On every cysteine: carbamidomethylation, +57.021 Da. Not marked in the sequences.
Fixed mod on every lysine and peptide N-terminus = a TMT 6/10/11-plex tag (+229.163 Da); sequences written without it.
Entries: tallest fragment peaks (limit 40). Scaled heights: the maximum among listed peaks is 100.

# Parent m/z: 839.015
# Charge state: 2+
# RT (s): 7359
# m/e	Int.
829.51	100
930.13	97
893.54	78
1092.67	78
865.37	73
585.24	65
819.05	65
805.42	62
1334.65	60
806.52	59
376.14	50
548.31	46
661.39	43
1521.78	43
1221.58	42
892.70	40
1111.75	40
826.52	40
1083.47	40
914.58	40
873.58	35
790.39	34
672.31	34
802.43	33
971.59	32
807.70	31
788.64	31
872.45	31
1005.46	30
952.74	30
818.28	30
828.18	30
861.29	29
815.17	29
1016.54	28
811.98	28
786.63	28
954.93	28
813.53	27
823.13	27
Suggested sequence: LIESSLGSIATK (prob. 99%)
PTMs: only the fixed ones
Theoretical neutral mass: 1676.0126 Da
Intensity explained: 32%
Backbone bonds with an ion: 8 of 11
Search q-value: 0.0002
Protein match: Phosphatidylinositol 4-phosphate 3-kinase C2 domain-containing subunit alpha (PIK3C2A, O00443)
Location: 1374-1385
Stretches of unproven order: S5-L6, G7-S8, A10-T11
Assigned peaks:
376.14	y1
548.31	y3
585.24	b3
661.39	y4
672.31	b4
805.42	y6
872.45	b6
1005.46	y8
1016.54	b8
1092.67	y9
1221.58	y10
1334.65	y11

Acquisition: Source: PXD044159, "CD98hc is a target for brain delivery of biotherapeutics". The sample derives from Homo sapiens. The enzyme used for digestion was trypsin. Run on Orbitrap Fusion, fragmented with CID. Expect fragment mass errors of up to 0.5 m/z.